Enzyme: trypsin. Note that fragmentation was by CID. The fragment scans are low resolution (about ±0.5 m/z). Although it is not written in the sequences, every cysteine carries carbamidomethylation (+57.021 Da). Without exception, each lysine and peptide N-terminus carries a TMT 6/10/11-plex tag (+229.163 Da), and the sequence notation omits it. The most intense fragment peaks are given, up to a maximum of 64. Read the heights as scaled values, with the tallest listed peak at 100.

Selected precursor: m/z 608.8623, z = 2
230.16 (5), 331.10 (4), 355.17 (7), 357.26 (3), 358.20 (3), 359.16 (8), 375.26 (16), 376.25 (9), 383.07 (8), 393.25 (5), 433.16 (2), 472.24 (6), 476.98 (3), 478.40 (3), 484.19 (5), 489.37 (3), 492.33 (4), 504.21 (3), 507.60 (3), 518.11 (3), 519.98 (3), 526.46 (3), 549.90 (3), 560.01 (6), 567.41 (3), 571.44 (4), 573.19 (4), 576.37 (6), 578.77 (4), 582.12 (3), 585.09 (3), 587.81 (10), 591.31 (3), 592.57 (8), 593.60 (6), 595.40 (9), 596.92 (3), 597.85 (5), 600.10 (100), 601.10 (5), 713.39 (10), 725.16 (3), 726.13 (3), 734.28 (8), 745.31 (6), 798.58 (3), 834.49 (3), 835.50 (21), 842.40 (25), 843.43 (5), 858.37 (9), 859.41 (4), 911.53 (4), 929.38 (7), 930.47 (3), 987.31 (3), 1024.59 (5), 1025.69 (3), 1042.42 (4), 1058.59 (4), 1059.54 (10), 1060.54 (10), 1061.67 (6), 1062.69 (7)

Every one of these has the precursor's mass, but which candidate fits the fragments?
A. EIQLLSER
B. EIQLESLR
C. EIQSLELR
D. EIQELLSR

Which one? B, EIQLESLR.

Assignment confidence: 99%
Ion assignments: y3 (375.26); y4 (504.21); y6 (745.31); y7 (858.37); b1 (359.16); b2 (472.24); b4 (713.39); b5 (842.40); b6 (929.38); y3-17 (358.20); b7-18 (1024.59); a1 (331.10); parent-18^2+ (600.10); b5 13C (843.43); y7 13C (859.41); b6 13C (930.47); b7-18 13C (1025.69)